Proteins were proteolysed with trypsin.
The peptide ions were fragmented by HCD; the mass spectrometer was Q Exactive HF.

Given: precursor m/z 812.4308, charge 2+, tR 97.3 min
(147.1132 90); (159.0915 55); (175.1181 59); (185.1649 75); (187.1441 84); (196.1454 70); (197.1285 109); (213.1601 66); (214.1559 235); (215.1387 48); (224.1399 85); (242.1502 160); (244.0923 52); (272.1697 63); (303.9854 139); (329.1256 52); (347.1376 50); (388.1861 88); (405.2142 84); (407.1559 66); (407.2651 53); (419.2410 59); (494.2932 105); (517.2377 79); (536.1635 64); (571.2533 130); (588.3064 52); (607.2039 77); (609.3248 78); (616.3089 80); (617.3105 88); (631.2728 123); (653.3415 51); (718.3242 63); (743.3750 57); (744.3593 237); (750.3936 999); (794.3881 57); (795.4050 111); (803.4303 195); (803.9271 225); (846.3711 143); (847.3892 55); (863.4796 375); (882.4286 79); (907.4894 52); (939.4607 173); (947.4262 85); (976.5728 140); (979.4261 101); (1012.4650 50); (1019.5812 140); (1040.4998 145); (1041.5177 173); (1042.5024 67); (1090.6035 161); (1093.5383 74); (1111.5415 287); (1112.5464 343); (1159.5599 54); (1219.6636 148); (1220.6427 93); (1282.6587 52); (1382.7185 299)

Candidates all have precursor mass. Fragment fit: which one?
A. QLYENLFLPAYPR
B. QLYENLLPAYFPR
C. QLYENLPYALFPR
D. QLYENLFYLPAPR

B, peptide QLYENLLPAYFPR. Number of matched b and y ions: 9 for A, 12 for B, 10 for C and 9 for D.

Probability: 0.99
Peak labels: 175.1181 [y1], 214.1559 [a2], 224.1399 [b2-H2O], 242.1502 [b2], 244.0923 [internal EN], 272.1697 [y2], 388.1861 [b3-NH3], 405.2142 [b3], 407.1559 [internal YEN], 419.2410 [y3], 517.2377 [b4-NH3], 631.2728 [b5-NH3], 653.3415 [y5], 743.3750 [b6-H2O], 744.3593 [b6-NH3], 750.3936 [y6], 803.4303 [precursor-H2O²⁺], 803.9271 [precursor-NH3²⁺], 863.4796 [y7], 976.5728 [y8], 1090.6035 [y9], 1219.6636 [y10], 1382.7185 [y11]
Probable co-eluting peptide: VSC[Carbamidomethyl]LGVTDDGM[Oxidation]AVATGSWDSFLK [z=3] - 147.1132 [y1], 347.1376 [b3], 407.2651 [y3], 609.3248 [y5], 616.3089 [b6], 795.4050 [y6], 939.4607 [y8], 1040.4998 [y9], 1111.5415 [y10]